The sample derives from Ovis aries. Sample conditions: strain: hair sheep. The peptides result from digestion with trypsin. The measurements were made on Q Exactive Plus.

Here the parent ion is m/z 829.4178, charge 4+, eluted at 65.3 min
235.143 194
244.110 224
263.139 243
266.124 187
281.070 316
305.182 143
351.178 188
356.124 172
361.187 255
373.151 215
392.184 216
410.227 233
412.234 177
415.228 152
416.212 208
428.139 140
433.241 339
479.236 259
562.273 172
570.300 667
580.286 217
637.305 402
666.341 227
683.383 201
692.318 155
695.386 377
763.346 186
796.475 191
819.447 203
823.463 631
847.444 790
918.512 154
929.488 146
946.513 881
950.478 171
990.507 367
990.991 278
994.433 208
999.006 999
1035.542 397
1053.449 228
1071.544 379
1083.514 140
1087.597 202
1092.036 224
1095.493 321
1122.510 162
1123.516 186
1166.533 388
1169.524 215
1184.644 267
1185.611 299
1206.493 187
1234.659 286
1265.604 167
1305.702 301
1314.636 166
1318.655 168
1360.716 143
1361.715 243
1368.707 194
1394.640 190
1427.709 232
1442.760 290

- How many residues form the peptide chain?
  Residues: 30.

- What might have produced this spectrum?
  VNHQTGPIVWGEPGTNGQHAFYQLIHQGTK
Reliability: firm

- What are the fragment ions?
  244.110 -> internal WG | 266.124 -> internal HQ | 305.182 -> y3 | 351.178 -> b3 | 373.151 -> internal WGE | 415.228 -> y4-H2O | 416.212 -> y4-NH3 | 433.241 -> y4 | 479.236 -> b4 | 562.273 -> b5-H2O | 570.300 -> y5 | 580.286 -> b5 | 637.305 -> b6 | 666.341 -> y18+++ | 683.383 -> y6 | 796.475 -> y7 | 819.447 -> a8 | 847.444 -> b8 | 918.512 -> a9 | 929.488 -> b9-NH3 | 946.513 -> b9 | 950.478 -> y17++ | 999.006 -> y18++ | 1083.514 -> y20-NH3++ | 1087.597 -> y9 | 1092.036 -> y20++ | 1234.659 -> y10 | 1305.702 -> y11 | 1318.655 -> b12 | 1442.760 -> y12

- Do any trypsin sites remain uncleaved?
  None present.

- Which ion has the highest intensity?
  m/z 999.006 is due to y18++, that is, the last 18 residues (PGTNGQHAFYQLIHQGTK), charge 2+.